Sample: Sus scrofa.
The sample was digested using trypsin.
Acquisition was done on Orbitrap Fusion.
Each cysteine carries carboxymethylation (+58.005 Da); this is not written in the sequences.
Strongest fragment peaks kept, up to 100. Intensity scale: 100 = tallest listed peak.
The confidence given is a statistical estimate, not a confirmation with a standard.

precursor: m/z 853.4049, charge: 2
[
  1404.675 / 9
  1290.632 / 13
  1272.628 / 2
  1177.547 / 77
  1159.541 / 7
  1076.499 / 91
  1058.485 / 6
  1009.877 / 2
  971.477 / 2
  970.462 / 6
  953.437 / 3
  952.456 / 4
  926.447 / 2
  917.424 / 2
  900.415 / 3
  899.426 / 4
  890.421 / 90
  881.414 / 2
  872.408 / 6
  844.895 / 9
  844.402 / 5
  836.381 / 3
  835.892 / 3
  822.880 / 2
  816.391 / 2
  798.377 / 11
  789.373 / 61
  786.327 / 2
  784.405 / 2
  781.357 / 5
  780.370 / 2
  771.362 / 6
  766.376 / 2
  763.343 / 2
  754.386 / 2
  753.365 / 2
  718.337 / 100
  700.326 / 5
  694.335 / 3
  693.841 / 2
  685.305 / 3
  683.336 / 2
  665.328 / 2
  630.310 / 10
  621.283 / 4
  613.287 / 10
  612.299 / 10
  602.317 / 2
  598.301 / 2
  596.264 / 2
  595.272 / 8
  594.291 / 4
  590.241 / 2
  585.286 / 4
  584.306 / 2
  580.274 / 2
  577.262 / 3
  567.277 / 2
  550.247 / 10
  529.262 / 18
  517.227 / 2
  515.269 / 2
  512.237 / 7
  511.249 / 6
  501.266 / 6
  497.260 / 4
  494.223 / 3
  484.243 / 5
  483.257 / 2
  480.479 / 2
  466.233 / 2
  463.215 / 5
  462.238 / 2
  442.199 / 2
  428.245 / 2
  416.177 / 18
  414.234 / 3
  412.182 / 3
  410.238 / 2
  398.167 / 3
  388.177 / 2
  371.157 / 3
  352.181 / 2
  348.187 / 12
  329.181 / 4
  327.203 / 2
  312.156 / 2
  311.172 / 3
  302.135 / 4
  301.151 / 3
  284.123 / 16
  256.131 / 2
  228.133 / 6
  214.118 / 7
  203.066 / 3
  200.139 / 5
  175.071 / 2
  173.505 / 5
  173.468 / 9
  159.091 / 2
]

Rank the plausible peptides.
#1 DSVNLTWTAPASDGGSK [secure]

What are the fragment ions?
W immonium (159.091); a2 (175.071); int(NL-CO) (200.139); b2 (203.066); int(VN) (214.118); int(NL) (228.133); int(PAS) (256.131); b3-H2O (284.123); int(SVN) (301.151); b3 (302.135); int(NLT-H2O) (311.172); int(VNL) (327.203); int(NLT) (329.181); y4 (348.187); int(PASD) (371.157); b4-H2O (398.167); int(SVNL) (414.234); b4 (416.177); y5 (463.215); a5 (501.266); b5-H2O (511.249); b5-NH3 (512.237); b5 (529.262); y6 (550.247); y12-H2O^2 (580.274); a6 (602.317); b6-H2O (612.299); b6-NH3 (613.287); y7 (621.283); b6 (630.310); y14-H2O^2 (693.841); y8-H2O (700.326); y8 (718.337); y9-H2O (771.362); y9 (789.373); b7-H2O (798.377); b7 (816.391); precursor-H2O^2 (844.402); precursor-NH3^2 (844.895); y10-H2O (872.408); y10 (890.421); b8-H2O (899.426); b8-NH3 (900.415); b9-H2O (970.462); y11-H2O (1058.485); y11 (1076.499); y12-H2O (1159.541); y12 (1177.547); y13-H2O (1272.628); y13 (1290.632); y14 (1404.675)